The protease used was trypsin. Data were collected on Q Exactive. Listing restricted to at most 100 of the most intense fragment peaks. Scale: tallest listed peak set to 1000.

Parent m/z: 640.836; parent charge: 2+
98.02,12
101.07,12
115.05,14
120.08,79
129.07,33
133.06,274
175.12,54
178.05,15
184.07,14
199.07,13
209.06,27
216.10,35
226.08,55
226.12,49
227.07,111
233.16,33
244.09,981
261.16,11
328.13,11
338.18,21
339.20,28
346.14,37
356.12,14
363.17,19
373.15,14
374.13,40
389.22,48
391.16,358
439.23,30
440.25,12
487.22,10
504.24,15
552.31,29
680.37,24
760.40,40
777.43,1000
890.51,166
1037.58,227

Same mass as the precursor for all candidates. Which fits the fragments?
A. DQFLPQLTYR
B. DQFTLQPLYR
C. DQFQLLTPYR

Pick A, DQFLPQLTYR. Matching b and y ions: 12 for A, 6 for B and 6 for C.

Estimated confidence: very strong
Identified fragments:
  175.12 y1 +R
  338.18 y2 +Y
  439.23 y3 +T
  552.31 y4 +L
  680.37 y5 +Q
  777.43 y6 +P
  389.22 y6++
  890.51 y7 +L
  1037.58 y8 +F
  244.09 b2 +DQ
  391.16 b3 +F
  504.24 b4 +L
  760.40 y6-NH3
  226.08 b2-H2O
  227.07 b2-NH3
  373.15 b3-H2O
  374.13 b3-NH3
  487.22 b4-NH3
  216.10 a2
  363.17 a3
  226.12 internal PQ
  233.16 internal FL-CO
  261.16 internal FL
  339.20 internal LPQ
  440.25 internal PQLT
  101.07 Imm-Q
  120.08 Imm-F